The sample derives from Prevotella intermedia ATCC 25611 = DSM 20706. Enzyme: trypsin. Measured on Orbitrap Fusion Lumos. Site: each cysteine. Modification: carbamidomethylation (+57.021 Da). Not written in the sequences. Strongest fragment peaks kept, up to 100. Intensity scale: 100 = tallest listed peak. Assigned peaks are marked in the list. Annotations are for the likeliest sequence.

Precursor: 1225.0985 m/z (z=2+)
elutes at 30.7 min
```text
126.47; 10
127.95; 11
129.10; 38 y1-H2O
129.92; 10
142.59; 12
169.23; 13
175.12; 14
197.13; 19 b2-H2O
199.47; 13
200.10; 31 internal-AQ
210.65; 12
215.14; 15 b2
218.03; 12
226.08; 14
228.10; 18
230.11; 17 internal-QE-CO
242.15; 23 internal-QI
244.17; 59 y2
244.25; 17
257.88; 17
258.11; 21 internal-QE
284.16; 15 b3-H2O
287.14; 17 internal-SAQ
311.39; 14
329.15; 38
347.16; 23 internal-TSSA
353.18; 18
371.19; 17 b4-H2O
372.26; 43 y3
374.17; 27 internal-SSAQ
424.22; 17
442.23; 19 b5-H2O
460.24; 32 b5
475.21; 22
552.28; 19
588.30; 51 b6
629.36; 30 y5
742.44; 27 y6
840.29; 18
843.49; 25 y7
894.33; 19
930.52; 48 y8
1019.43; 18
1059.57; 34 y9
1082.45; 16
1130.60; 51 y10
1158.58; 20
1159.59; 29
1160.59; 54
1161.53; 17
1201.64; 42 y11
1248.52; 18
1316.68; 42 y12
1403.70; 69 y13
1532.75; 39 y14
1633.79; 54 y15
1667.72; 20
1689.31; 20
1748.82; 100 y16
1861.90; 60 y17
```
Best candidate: ITSSAQIDTESDAAESTLQEKPK (confidence 99%)
PTMs: none | Molecular formula: C101H169N27O43 | Monoisotopic mass: 2448.1868 Da | Precursor mass error: -1.8 ppm | Matched intensity: 66% | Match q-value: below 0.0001 | Neutral mass: 2448.182 Da | Order not fixed by the main ion series: I1-T2, S3-A5, Q19-E20, P22-K23